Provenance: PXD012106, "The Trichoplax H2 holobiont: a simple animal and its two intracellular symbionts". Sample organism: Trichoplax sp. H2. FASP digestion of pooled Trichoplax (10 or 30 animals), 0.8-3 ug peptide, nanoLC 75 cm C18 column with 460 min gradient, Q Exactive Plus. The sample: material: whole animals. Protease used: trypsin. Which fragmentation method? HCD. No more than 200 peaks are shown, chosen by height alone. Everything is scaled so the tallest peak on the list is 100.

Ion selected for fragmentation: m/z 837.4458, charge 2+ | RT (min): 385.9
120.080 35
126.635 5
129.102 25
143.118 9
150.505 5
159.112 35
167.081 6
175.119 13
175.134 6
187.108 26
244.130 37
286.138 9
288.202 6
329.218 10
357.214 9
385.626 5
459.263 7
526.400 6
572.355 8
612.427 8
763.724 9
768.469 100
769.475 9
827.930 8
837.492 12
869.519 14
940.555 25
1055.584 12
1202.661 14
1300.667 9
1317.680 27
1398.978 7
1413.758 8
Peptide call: SVGLDFDATPVLGNIR
Estimated probability: 99%
PTMs: none
Chemical formula: C74H120N20O24
Theoretical neutral mass: 1672.8784 Da
Mass error: -0.8 ppm
Intensity explained: 77%
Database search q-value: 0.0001
Source protein: Peroxiredoxin-5 (TRIADDRAFT_18263, B3RM02)
Location: 127-142
Stretches of unproven order: S1-V2, P10-V11, G13-N14
Assignments: imm F = 120.08; a2 = 159.11; y1 = 175.12; b2 = 187.11; b3 = 244.13; internal GLD = 286.14; y2 = 288.20; a4 = 329.22; b4 = 357.21; y4 = 459.26; y5 = 572.36; y7 = 768.47; y7 13C = 769.48; y8 = 869.52; y9 = 940.56; y10 = 1055.58; y11 = 1202.66; y12-NH3 = 1300.67; y12 = 1317.68